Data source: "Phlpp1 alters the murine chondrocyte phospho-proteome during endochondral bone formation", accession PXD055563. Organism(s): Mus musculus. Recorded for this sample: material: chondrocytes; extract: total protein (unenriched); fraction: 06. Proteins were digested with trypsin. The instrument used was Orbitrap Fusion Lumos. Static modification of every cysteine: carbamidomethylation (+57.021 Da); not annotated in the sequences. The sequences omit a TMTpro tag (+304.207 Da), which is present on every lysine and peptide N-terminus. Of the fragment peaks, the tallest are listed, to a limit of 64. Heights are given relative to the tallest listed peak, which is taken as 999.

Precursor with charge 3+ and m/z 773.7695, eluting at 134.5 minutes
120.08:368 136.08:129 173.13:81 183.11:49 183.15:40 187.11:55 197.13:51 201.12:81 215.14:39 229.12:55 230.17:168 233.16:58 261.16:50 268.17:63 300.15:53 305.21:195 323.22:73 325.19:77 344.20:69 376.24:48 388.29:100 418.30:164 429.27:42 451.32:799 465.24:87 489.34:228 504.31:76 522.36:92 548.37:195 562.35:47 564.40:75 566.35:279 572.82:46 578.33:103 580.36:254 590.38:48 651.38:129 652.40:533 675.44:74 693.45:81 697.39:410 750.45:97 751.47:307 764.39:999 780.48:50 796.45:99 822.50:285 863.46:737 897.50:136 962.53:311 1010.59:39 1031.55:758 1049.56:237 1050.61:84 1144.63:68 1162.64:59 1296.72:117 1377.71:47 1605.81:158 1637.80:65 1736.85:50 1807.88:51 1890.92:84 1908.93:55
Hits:
  CIADVVSLFITVMDK [high, 99%]
Matched intensity: 59%
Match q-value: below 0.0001
Organism: Mus musculus
Measured neutral mass: 2318.287 Da
Order not fixed by the main ion series: A3-D4
Marked peaks:
451.32  y1
566.35  y2
697.39  y3
796.45  y4
897.50  y5
1010.59  y6
465.24  b1
578.33  b2
764.39  b4
863.46  b5
962.53  b6
1049.56  b7
1162.64  b8
1031.55  b7-H2O
1144.63  b8-H2O
173.13  internal-SL-CO
183.11  internal-SL-H2O
187.11  internal-VS
197.13  internal-IT-H2O
201.12  internal-SL
215.14  internal-IT
233.16  internal-LF-CO
261.16  internal-LF
300.15  internal-IAD
120.08  imm. F
305.21  cleaved tag